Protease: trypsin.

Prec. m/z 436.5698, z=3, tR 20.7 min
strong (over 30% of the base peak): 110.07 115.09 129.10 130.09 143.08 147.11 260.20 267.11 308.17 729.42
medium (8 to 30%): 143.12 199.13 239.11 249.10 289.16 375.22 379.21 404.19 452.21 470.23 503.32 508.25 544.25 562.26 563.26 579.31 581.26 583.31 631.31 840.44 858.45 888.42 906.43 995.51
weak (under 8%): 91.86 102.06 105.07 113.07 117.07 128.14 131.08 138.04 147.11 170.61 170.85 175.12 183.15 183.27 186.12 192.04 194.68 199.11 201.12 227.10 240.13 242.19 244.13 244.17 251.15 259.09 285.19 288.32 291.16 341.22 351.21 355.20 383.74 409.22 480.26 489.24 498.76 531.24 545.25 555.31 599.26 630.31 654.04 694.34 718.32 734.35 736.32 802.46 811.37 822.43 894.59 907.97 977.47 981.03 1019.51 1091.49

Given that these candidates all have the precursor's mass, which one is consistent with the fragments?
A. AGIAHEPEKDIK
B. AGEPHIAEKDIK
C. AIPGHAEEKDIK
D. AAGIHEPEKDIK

Best fit: D
b and y ions that find a matching peak: 7 for A, 4 for B, 4 for C and 9 for D.

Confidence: 99%
Fragment annotation: E immonium 102.06, H immonium 110.07, a2 115.09, y1-H2O 129.10, y1-NH3 130.09, b2 143.08, y1 147.11, internal EP-CO 199.11, internal EP 227.10, internal HE-CO 239.11, y2-H2O 242.19, internal KD 244.13, internal HE-H2O 249.10, internal IH 251.15, y2 260.20, internal HE 267.11, y5-NH3^2 308.17, internal PEK 355.20, y3 375.22, internal AGIH 379.21, internal PEKD 470.23, y4 503.32, y10^2 583.31, y6 729.42, y7-H2O 840.44, y7 858.45, y8 995.51